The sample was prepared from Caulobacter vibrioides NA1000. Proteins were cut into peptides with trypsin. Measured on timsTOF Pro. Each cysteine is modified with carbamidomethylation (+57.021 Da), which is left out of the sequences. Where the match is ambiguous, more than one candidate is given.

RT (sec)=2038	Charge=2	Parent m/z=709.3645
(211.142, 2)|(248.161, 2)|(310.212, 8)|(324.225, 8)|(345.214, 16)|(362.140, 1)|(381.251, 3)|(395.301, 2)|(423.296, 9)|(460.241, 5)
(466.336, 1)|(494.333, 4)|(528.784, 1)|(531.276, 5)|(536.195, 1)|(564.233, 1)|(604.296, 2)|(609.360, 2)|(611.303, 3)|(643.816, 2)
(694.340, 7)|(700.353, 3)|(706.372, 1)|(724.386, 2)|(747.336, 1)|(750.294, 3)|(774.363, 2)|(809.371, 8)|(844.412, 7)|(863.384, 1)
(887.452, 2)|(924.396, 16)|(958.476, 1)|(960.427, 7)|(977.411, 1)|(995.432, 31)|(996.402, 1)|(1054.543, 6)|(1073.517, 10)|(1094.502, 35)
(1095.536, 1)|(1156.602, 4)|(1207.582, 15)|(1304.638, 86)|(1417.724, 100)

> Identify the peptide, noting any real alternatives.
IPIVADDYADPTK
ID confidence: very high
Runners-up: none close

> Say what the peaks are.
211.142 (b2), 248.161 (y2), 310.212 (internal PIV), 324.225 (b3), 345.214 (y3), 381.251 (internal PIVA), 395.301 (a4), 423.296 (b4), 460.241 (y4), 466.336 (a5), 494.333 (b5), 531.276 (y5), 604.296 (y11(2+)), 609.360 (b6), 611.303 (internal PIVADD), 643.816 (y12-H2O(2+)), 694.340 (y6), 700.353 (prec-H2O(2+)), 706.372 (b7-H2O), 724.386 (b7), 809.371 (y7), 887.452 (b8), 924.396 (y8), 995.432 (y9), 1073.517 (b10), 1094.502 (y10), 1207.582 (y11), 1304.638 (y12), 1417.724 (prec)

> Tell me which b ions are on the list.
b2, b3, b4, b5, b6, b7, b8 and b10.

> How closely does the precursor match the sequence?
A theoretical m/z of 709.3641 puts the error at +0.6 ppm.

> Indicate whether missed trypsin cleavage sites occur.
None were missed.